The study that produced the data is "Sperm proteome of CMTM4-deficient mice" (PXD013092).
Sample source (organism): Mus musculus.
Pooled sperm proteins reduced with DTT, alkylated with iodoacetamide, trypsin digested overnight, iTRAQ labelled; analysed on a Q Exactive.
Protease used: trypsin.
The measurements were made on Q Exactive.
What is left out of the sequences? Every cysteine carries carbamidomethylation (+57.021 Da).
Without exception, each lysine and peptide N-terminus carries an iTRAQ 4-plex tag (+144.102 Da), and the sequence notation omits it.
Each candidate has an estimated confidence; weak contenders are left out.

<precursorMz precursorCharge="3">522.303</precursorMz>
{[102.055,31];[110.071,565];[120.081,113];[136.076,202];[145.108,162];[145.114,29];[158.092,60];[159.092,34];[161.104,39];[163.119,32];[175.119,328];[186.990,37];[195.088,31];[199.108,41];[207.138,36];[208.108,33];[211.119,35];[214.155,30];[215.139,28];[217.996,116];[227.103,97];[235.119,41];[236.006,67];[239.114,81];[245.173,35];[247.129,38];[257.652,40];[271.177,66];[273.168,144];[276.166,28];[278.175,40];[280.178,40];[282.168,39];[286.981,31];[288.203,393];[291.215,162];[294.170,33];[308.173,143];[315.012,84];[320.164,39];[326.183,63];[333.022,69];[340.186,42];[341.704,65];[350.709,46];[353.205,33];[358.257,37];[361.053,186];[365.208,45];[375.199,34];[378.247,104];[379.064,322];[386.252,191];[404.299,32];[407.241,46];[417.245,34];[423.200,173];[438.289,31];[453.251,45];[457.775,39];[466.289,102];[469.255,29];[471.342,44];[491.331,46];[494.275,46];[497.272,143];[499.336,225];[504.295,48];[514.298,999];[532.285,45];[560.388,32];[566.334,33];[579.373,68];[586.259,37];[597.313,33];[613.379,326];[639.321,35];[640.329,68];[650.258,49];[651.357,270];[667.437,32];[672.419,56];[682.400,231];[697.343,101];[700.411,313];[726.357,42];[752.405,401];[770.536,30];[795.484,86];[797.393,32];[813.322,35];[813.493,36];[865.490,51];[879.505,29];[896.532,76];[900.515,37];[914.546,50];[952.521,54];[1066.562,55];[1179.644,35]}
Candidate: QLLNSITHPEIR
Est. probability: 99%
PTMs: only the fixed ones; Chemical formula: C66[13C]3H117N20[15N]O20; Theoretical neutral mass: 1563.8855 Da; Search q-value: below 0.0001; Precursor neutral mass: 1563.887 Da; Residues whose order the peaks leave open: none
Interpreted peaks: {"y1": 175.119, "y2": 288.203, "y3": 417.245, "y4": 514.298, "y4(2+)": 257.652, "y5": 651.357, "y5(2+)": 326.183, "y6": 752.405, "y7": 865.490, "y8": 952.521, "y9": 1066.562, "y10": 1179.644, "b1": 273.168, "b2": 386.252, "b3": 499.336, "b4": 613.379, "b5": 700.411, "b6": 813.493, "b7": 914.546, "y1-NH3": 158.092, "y2-NH3": 271.177, "y4-NH3": 497.272, "b5-H2O": 682.400, "b6-H2O": 795.484, "b7-H2O": 896.532, "a1": 245.173, "a2": 358.257, "a3": 471.342, "a5": 672.419, "internal PE-CO": 199.108, "internal TH-CO": 211.119, "internal IT": 215.139, "internal PE": 227.103, "internal HP": 235.119, "internal TH": 239.114, "internal PEI": 340.186, "imm. E": 102.055, "imm. H": 110.071, "tag ion": 145.108}